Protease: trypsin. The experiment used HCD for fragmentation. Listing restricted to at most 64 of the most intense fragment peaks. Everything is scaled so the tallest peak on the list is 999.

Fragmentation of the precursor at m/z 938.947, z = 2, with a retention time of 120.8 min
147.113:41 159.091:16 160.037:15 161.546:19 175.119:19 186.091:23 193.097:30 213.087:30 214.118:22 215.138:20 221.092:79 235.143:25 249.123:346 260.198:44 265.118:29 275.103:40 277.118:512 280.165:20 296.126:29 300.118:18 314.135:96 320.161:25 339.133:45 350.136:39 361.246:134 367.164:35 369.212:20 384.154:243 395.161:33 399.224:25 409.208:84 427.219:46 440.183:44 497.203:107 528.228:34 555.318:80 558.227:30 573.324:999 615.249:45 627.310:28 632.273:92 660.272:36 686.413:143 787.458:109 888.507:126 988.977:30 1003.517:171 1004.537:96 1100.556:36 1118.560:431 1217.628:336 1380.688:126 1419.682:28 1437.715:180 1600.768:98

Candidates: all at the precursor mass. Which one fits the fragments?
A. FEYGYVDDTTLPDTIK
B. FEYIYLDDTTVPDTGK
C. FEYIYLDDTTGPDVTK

A fits best. b and y ions matched in the spectrum: 17 for A, 5 for B and 5 for C.

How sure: 99%
Fragment assignments:
y1: 147.113
y2: 260.198
y3: 361.246
y5: 573.324
y6: 686.413
y7: 787.458
y8: 888.507
y9: 1003.517
y10: 1118.560
y11: 1217.628
y12: 1380.688
y13: 1437.715
y14: 1600.768
b2: 277.118
b3: 440.183
b4: 497.203
b5: 660.272
y5-H2O: 555.318
y10-H2O: 1100.556
a2: 249.123
a5: 632.273
int(YG-CO): 193.097
int(PD): 213.087
int(TL): 215.138
int(YG): 221.092
int(PDT-H2O): 296.126
int(PDT): 314.135
int(GYV): 320.161
int(EYG): 350.136
int(YGY): 384.154
int(TLPD): 427.219